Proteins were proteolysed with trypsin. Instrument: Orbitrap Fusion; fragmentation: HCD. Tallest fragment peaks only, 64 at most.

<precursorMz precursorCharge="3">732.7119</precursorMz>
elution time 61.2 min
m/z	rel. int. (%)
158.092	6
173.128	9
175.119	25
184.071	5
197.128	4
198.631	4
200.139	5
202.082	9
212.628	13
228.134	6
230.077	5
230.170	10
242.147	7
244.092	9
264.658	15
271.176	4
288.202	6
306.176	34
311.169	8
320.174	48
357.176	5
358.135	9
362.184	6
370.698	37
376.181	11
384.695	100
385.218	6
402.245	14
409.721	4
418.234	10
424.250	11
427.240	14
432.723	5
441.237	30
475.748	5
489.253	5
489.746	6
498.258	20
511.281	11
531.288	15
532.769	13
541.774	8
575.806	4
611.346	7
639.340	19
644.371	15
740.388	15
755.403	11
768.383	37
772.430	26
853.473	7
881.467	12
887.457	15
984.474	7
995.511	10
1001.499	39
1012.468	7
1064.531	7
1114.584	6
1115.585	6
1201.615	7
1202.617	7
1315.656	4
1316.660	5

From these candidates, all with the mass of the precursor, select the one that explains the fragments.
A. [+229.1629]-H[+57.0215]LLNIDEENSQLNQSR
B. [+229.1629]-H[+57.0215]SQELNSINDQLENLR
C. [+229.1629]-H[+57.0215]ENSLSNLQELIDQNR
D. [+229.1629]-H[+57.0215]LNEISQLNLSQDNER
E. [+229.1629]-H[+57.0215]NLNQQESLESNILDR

The answer is [+229.1629]-H[+57.0215]SQELNSINDQLENLR, option B. Matched b and y ion counts: 3 for A, 23 for B, 4 for C, 4 for D and 4 for E.

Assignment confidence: very likely, 90%
Ion assignments: 158.092 (y1-NH3), 175.119 (y1), 184.071 (internal NS-H2O), 200.139 (internal LN-CO), 202.082 (internal NS), 212.628 (b1^2), 228.134 (internal LN), 230.077 (internal ND), 230.170 (whole tag), 242.147 (internal QL), 244.092 (internal DQ), 271.176 (y2-NH3), 288.202 (y2), 311.169 (b3-H2O^2), 320.174 (b3^2), 357.176 (internal ELN), 358.135 (internal NDQ), 376.181 (b4-NH3^2), 384.695 (b4^2), 385.218 (y3-NH3), 402.245 (y3), 424.250 (b1), 432.723 (b5-NH3^2), 441.237 (b5^2), 489.253 (b6-H2O^2), 489.746 (b6-NH3^2), 498.258 (b6^2), 511.281 (b2), 531.288 (y4), 532.769 (b7-H2O^2), 541.774 (b7^2), 611.346 (a3), 639.340 (b3), 644.371 (y5), 740.388 (a4), 755.403 (y6-NH3), 768.383 (b4), 772.430 (y6), 853.473 (a5), 881.467 (b5), 887.457 (y7), 984.474 (y8-NH3), 995.511 (b6), 1001.499 (y8), 1064.531 (b7-H2O), 1114.584 (y9), 1115.585 (y9 iso1), 1201.615 (y10), 1202.617 (y10 iso1), 1315.656 (y11), 1316.660 (y11 iso1)